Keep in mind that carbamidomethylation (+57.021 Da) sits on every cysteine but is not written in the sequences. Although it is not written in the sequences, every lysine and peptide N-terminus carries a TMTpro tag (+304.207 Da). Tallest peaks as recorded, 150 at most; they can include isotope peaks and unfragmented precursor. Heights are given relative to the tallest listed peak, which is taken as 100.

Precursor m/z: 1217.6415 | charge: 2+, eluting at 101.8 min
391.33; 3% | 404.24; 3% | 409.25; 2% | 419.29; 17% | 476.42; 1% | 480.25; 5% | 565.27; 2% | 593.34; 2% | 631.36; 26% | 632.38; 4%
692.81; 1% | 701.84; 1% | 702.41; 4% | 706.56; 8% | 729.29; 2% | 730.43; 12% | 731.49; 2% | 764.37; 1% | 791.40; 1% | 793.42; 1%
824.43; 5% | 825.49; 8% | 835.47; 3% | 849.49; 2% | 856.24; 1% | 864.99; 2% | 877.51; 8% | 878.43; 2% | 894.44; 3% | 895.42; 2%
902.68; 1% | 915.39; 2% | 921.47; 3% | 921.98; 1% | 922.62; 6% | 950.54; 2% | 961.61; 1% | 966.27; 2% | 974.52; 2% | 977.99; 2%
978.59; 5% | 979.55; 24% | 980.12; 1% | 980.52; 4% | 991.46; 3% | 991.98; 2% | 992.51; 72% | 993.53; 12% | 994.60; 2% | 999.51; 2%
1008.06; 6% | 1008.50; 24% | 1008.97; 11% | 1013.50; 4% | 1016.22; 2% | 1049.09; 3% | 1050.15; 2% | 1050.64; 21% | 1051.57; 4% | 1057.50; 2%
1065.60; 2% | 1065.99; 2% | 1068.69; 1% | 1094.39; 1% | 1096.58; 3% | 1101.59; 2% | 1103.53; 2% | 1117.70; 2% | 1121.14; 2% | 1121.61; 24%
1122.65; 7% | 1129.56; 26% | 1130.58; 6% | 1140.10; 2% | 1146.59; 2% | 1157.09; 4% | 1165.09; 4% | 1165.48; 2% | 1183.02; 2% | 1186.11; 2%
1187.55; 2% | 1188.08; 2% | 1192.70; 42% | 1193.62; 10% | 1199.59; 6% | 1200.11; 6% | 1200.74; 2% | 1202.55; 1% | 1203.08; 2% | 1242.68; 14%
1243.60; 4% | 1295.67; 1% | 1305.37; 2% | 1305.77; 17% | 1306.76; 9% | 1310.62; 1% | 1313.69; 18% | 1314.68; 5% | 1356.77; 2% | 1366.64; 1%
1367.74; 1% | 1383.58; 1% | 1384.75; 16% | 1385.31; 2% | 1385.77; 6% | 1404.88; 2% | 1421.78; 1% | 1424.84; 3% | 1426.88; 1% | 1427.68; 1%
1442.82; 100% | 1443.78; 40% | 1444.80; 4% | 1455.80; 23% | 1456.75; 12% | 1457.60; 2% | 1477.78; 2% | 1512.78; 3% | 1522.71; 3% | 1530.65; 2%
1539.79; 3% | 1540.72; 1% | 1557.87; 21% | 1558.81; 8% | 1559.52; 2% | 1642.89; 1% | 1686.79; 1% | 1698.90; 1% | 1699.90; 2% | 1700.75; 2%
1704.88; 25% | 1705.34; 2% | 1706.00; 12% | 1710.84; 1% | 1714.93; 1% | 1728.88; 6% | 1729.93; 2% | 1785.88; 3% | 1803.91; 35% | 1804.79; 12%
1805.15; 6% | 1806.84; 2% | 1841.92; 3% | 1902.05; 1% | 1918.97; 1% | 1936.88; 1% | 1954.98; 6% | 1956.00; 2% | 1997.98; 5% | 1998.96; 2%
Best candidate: NPDVFDHLAAAGSELLAAYR
Conf.: 99%
Mods: only the fixed ones
Calculated monoisotopic mass: 2433.2613 Da
Mass error: +2.9 ppm
Share of listed intensity explained: 76%
Cleavages seen: 15 of 19
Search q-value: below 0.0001
From protein: DUF5304 domain-containing protein (KY5_2112c, A0A291Q5Q9)
Protein positions: 96-115
Protein's organism: Streptomyces formicae
Order taken from the database: P2-D3, A17-R20
Ion assignments:
ion	m/z
y4	480.25
y5	593.34
y6	706.56
y7	835.47
y8	922.62
y9	979.55
y10	1050.64
y11	1121.61
y12	1192.70
y13	1305.77
y14	1442.82
y15	1557.87
y16	1704.88
y17	1803.91
y19^2	1008.50
b1	419.29
b3	631.36
b4	730.43
b5	877.51
b6	992.51
b7	1129.56
b8	1242.68
b9	1313.69
b10	1384.75
b11	1455.80
b12	1512.78
b14	1728.88
b15	1841.92
b16	1954.98
y14-H2O	1424.84
y15-H2O	1539.79
y17-H2O	1785.88
a4	702.41
a7	1101.59
b3 iso1	632.38
b4 iso1	731.49
b5 iso1	878.43
b6 iso1	993.53
y10 iso1	1051.57
y11 iso1	1122.65
b7 iso1	1130.58
y12 iso1	1193.62
b8 iso1	1243.60
y13 iso1	1306.76
b9 iso1	1314.68
y14 iso1	1443.78
b11 iso1	1456.75
y15-H2O iso1	1540.72
y15 iso1	1558.81
b14 iso1	1729.93
y17 iso1	1804.79
b16 iso1	1956.00

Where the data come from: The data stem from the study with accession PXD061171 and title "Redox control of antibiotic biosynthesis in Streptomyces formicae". The sample comes from Streptomyces formicae. Sample details: material: whole-cell biomass; medium: SFM agar; time: 5 days growth. Proteins were digested with trypsin. MS instrument: Orbitrap Eclipse | fragmentation: CID. Low-resolution MS/MS; allow 0.5 m/z on fragment masses.